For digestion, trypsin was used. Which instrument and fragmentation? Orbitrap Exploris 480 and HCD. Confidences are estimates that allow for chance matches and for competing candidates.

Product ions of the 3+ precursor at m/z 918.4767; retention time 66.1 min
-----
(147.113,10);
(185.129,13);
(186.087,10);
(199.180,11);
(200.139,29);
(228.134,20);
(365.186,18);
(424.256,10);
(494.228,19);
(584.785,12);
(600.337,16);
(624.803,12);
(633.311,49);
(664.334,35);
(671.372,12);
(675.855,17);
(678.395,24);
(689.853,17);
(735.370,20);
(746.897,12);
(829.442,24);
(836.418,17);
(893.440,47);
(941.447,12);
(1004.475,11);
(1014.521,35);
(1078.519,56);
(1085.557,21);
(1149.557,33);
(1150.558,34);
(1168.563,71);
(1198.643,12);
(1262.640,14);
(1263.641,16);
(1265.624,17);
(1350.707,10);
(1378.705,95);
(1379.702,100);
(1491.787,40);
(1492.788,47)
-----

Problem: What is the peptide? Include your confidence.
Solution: NLTLVHPYDDPLIIAGQGTAGLEM[Oxidation]AK (high, 99%)

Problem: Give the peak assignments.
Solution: y(1) = 147.113, internal IA = 185.129, internal GQ = 186.087, a(2) = 200.139, b(2) = 228.134, y(3) = 365.186, b(4)-H2O = 424.256, y(4) = 494.228, b(10)²⁺ = 584.785, y(6)-CH4SO = 600.337, b(11)-NH3²⁺ = 624.803, b(11)²⁺ = 633.311, y(6) = 664.334, y(7)-CH4SO = 671.372, b(6) = 678.395, b(12)²⁺ = 689.853, y(7) = 735.370, y(9)-CH4SO = 829.442, y(8) = 836.418, y(9) = 893.440, y(10)-NH3 = 1004.475, y(11)-CH4SO = 1014.521, y(11) = 1078.519, y(12)-CH4SO = 1085.557, y(12) = 1149.557, b(10)-H2O = 1150.558, b(10) = 1168.563, y(13)-CH4SO = 1198.643, y(13) = 1262.640, y(24)²⁺ = 1263.641, b(11) = 1265.624, a(12) = 1350.707, b(12) = 1378.705, b(12) M+1 = 1379.702, b(13) = 1491.787, b(13) M+1 = 1492.788